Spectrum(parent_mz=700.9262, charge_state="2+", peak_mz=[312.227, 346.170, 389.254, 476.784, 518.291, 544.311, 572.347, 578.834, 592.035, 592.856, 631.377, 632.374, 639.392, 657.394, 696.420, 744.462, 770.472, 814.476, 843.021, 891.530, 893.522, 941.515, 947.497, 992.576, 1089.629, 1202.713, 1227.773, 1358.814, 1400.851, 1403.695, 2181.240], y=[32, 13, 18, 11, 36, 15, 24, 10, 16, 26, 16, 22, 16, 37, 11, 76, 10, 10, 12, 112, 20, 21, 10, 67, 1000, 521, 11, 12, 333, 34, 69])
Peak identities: b3 at 312.227, y2 at 389.254, y3 at 518.291, internal PTFIL at 572.347, y9-18^2 at 592.856, y4 at 631.377, b6-18 at 639.392, b6 at 657.394, y5 at 744.462, b7 at 770.472, y6 at 891.530, y7 at 992.576, y8 at 1089.629, y9 at 1202.713, parent at 1400.851
Possible peptides:
- VVLPTFILEK[+86.0368]R: 90%
Calculated mass: 1399.8439 Da
Error: -4.3 ppm
Backbone bonds with an ion: 8 of 10

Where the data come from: Organism: Mus musculus. Recorded for this sample: material: kidney. Proteolysis was carried out with trypsin. Measured on timsTOF Pro. The peak lists were processed by MaxQuant, which moves fragments of known charge to their 1+ m/z.